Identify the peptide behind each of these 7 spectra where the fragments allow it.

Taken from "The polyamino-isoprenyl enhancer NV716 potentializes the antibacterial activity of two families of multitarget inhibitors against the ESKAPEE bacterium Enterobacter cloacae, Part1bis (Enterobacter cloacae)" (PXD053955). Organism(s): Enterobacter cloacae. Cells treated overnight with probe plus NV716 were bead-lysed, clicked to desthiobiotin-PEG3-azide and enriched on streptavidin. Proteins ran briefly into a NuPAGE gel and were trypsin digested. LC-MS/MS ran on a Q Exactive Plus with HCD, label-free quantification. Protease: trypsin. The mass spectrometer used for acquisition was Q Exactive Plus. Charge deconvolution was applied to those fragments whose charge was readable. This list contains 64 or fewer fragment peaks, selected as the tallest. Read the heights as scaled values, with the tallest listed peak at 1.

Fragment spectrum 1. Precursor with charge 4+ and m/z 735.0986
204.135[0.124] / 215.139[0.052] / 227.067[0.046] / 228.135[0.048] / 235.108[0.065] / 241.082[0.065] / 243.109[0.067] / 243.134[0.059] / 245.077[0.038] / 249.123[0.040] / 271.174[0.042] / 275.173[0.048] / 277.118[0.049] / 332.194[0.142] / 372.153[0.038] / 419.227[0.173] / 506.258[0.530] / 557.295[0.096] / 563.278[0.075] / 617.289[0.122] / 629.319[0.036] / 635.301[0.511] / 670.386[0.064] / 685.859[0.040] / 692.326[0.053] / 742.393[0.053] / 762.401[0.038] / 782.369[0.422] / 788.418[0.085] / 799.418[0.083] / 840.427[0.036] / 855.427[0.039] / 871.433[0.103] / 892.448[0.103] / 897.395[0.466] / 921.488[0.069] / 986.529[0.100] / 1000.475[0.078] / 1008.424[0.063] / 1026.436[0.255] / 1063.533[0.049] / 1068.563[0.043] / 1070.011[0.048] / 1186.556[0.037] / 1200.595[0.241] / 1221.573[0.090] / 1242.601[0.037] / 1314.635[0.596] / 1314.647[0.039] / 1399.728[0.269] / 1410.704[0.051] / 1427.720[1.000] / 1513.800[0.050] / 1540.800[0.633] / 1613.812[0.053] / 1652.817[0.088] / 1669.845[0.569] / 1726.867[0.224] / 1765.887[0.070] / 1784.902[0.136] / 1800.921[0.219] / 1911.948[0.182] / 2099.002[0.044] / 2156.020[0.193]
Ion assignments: 204.135 -> y2; 215.139 -> int EI-CO; 227.067 -> int ED-H2O; 228.135 -> int NL; 243.109 -> int GGQ; 243.134 -> int EI; 245.077 -> int ED; 249.123 -> int FE-CO; 275.173 -> y3; 277.118 -> int FE; 332.194 -> y4; 372.153 -> int EGGQ; 419.227 -> y5; 506.258 -> y6; 557.295 -> b4; 617.289 -> y7-H2O; 635.301 -> y7; 782.369 -> y8; 799.418 -> b6; 855.427 -> b14-NH3^2; 892.448 -> b15^2; 897.395 -> y9; 1008.424 -> y10-H2O; 1026.436 -> y10; 1063.533 -> b8; 1200.595 -> b9; 1314.635 -> b10; 1399.728 -> a11; 1410.704 -> b11-NH3; 1427.720 -> b11; 1540.800 -> b12; 1652.817 -> b13-NH3; 1669.845 -> b13; 1726.867 -> b14; 1765.887 -> b15-H2O; 1911.948 -> b16; 2156.020 -> b18
Peptide candidates: {"[+57.0215]-LEKEIETYHNLLEGGQEDFESSGAGK": 0.60, "LEK[+57.0215]EIETYHNLLEGGQEDFESSGAGK": 0.10, "LEKE[+57.0215]IETYHNLLEGGQEDFESSGAGK": 0.05}

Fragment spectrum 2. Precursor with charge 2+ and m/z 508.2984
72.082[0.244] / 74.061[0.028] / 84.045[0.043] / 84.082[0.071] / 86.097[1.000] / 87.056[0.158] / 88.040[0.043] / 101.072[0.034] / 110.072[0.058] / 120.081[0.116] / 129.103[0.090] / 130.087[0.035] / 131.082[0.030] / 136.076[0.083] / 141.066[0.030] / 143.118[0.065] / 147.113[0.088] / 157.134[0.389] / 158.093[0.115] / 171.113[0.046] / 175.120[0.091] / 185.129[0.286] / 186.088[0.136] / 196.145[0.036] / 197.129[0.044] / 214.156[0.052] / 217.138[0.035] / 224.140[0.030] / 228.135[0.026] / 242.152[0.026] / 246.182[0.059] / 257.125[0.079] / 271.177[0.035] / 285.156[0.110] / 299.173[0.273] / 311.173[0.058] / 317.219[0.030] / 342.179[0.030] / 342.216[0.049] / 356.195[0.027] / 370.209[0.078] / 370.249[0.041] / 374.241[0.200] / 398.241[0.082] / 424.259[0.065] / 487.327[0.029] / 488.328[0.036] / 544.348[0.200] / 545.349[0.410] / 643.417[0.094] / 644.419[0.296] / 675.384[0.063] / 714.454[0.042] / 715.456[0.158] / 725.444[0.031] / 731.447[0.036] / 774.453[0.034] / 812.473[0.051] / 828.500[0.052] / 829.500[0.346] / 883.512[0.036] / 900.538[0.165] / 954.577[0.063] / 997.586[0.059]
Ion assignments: none
Peptide candidates: unassigned

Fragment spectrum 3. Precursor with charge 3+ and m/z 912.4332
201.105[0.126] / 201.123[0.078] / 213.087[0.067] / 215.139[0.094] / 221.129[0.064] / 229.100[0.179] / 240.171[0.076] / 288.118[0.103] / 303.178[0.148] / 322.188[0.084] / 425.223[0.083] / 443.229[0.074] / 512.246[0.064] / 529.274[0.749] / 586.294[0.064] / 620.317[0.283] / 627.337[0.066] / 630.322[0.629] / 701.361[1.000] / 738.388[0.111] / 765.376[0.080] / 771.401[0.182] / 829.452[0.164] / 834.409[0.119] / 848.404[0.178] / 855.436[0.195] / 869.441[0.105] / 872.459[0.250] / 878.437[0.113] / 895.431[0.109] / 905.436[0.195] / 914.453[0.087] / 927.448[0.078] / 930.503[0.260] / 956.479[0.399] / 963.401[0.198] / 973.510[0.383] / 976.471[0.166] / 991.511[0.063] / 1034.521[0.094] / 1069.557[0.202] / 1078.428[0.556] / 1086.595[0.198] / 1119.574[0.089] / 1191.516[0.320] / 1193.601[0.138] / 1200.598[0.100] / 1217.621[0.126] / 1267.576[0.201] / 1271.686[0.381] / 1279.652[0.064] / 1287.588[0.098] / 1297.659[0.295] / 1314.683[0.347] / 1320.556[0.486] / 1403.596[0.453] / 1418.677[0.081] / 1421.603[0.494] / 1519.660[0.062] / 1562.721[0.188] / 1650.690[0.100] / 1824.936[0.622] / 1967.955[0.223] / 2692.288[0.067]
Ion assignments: 201.105 -> int PM-CO; 215.139 -> int LT; 229.100 -> int PM; 303.178 -> y3; 512.246 -> y5-NH3; 529.274 -> y5; 630.322 -> y6; 701.361 -> y7; 855.436 -> y8-NH3; 872.459 -> y8; 878.437 -> y16-NH3^2; 956.479 -> y9-NH3; 963.401 -> b8; 973.510 -> y9; 1069.557 -> y10-NH3; 1078.428 -> b9; 1086.595 -> y10; 1191.516 -> b10; 1200.598 -> y11-NH3; 1217.621 -> y11; 1297.659 -> y12-NH3; 1314.683 -> y12; 1320.556 -> b11; 1403.596 -> b12-H2O; 1421.603 -> b12
Peptide candidates: {"FMDDHGFLDIETPMLTK[+43.0058]ATPEGAR": 0.90}
Precursor error: +1.7 ppm
Intensity explained: 60%

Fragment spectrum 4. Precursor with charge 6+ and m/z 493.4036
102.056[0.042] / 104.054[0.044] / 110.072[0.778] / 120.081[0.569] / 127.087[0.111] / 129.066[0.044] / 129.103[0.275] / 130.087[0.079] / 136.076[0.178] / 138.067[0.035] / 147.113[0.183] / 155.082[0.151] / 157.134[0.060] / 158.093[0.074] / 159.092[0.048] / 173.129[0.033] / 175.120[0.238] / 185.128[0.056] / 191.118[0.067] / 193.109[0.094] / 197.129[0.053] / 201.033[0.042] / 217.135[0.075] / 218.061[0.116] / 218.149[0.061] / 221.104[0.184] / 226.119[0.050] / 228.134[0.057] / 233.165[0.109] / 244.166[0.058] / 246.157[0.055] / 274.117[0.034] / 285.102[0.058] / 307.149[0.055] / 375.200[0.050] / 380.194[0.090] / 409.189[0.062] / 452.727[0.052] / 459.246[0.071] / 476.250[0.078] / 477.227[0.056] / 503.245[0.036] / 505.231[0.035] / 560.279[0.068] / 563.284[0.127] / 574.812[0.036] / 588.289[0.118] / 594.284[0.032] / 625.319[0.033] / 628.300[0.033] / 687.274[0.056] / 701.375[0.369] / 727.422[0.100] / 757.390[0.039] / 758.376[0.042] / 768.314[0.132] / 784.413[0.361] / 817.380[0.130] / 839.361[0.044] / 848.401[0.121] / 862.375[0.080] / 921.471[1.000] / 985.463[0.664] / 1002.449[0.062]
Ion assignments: 102.056 -> immonium E; 120.081 -> immonium F; 136.076 -> immonium Y; 158.093 -> y1-NH3; 159.092 -> immonium W; 175.120 -> y1; 246.157 -> y2; 375.200 -> y3; 628.300 -> b11^2; 701.375 -> b5; 758.376 -> b6
Peptide candidates: {"[+57.0215]-KLWTDGVDGEPISIYC[+57.0215]AFNELDEAR": 0.20, "KLWTD[+57.0215]GVDGEPISIYC[+57.0215]AFNELDEAR": 0.05}

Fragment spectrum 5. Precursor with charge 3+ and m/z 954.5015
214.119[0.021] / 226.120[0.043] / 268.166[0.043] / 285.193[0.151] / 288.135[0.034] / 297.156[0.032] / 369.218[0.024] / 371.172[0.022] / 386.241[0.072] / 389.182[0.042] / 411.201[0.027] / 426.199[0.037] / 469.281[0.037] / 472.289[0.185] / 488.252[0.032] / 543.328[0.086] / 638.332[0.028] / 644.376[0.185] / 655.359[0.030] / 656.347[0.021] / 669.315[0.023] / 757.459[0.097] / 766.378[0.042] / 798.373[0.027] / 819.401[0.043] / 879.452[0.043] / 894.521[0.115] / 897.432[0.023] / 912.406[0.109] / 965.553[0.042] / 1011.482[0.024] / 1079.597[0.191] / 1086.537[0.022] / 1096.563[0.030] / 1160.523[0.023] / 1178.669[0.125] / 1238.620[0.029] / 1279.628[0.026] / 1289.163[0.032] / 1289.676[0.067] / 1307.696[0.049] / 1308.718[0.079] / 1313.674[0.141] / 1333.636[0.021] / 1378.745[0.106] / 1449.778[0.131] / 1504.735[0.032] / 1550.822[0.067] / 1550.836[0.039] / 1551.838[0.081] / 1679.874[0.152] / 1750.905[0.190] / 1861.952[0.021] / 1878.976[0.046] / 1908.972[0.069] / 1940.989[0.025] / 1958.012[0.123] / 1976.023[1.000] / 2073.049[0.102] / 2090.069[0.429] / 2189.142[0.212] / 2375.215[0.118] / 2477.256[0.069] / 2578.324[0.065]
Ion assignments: 214.119 -> int VN; 226.120 -> int PQ; 268.166 -> b2-NH3; 285.193 -> b2; 288.135 -> int TW; 297.156 -> int PQA; 369.218 -> b3-NH3; 371.172 -> int TTW-H2O; 386.241 -> b3; 389.182 -> int TTW; 411.201 -> int NPQA; 426.199 -> int PQAE; 469.281 -> b4-H2O; 472.289 -> y4; 488.252 -> int TTWV; 543.328 -> y5; 644.376 -> y6; 655.359 -> b5-H2O; 656.347 -> b11^2; 757.459 -> y7; 894.521 -> y8; 965.553 -> y9; 1079.597 -> y10; 1178.669 -> y11; 1238.620 -> y23^2; 1289.163 -> y24^2; 1307.696 -> y12; 1378.745 -> y13; 1449.778 -> y14; 1550.822 -> y15; 1551.838 -> y15+i; 1679.874 -> y16; 1750.905 -> y17; 1861.952 -> y18-NH3; 1878.976 -> y18; 1958.012 -> y19-H2O; 1976.023 -> y19; 2073.049 -> y20-NH3; 2090.069 -> y20; 2189.142 -> y21; 2375.215 -> y22
Peptide candidates: {"LK[+43.0058]TTWVNPQAETAAEVNAHLTAPLSR": 0.90}
Precursor error: -0.2 ppm
Intensity explained: 81%

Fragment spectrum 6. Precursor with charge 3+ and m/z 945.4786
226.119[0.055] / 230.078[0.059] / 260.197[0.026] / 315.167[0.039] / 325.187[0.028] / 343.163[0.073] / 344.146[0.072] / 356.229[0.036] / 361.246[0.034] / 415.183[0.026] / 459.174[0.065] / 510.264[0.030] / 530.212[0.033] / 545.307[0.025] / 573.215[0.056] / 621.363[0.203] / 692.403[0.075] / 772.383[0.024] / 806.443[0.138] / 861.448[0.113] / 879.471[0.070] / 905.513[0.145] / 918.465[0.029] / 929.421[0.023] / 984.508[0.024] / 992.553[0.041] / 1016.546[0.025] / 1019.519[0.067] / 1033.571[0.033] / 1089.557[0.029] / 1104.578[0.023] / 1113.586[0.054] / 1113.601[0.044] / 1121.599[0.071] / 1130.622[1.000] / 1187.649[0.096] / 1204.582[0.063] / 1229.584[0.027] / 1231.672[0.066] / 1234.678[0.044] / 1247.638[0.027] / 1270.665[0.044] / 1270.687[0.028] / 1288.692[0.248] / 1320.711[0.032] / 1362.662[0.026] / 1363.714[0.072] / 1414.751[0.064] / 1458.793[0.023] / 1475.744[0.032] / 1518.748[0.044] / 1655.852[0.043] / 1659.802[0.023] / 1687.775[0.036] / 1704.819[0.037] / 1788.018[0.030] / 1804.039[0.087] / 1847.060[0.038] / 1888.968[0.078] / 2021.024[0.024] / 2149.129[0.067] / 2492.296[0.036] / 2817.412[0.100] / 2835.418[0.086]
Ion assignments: 226.119 -> int PQ; 230.078 -> b2; 260.197 -> y2; 315.167 -> a3; 325.187 -> int PQV; 343.163 -> b3; 344.146 -> int DLD; 361.246 -> y3; 459.174 -> int DLDD; 573.215 -> b5; 621.363 -> y5; 692.403 -> y6; 806.443 -> y7; 905.513 -> y8; 929.421 -> b8; 1016.546 -> y9-NH3; 1033.571 -> y9; 1113.601 -> y10-NH3; 1130.622 -> y10; 1231.672 -> y11; 1270.687 -> y12-H2O; 1288.692 -> y12; 1458.793 -> y14; 1687.775 -> b16-NH3; 1704.819 -> b16; 2021.024 -> y19; 2149.129 -> y20; 2492.296 -> y23
Peptide candidates: {"[+43.0058]-ADLDDIKDGKDFGIGTPQVNAPYTLK": 0.80, "ADLDDIK[+43.0058]DGKDFGIGTPQVNAPYTLK": 0.10}

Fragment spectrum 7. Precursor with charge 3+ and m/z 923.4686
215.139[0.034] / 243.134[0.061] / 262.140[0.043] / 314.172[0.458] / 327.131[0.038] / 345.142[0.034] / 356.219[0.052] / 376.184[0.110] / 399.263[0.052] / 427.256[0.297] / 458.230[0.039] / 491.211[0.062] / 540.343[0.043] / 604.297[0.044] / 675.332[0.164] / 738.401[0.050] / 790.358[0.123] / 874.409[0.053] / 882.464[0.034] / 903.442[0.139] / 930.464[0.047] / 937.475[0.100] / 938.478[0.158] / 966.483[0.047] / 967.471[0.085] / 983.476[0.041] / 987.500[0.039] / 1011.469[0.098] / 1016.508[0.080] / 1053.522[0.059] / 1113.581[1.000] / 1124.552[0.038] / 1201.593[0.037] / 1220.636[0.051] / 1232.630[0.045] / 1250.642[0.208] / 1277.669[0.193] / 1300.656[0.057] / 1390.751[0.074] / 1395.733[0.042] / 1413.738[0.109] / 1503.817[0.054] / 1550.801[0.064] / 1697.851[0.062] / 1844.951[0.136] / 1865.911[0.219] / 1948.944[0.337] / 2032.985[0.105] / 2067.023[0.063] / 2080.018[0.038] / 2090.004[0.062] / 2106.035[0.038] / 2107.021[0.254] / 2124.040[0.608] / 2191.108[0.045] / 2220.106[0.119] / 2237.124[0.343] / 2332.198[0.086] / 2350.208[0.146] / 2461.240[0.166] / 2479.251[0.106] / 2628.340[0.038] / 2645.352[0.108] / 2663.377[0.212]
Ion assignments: none
Peptide candidates: not identified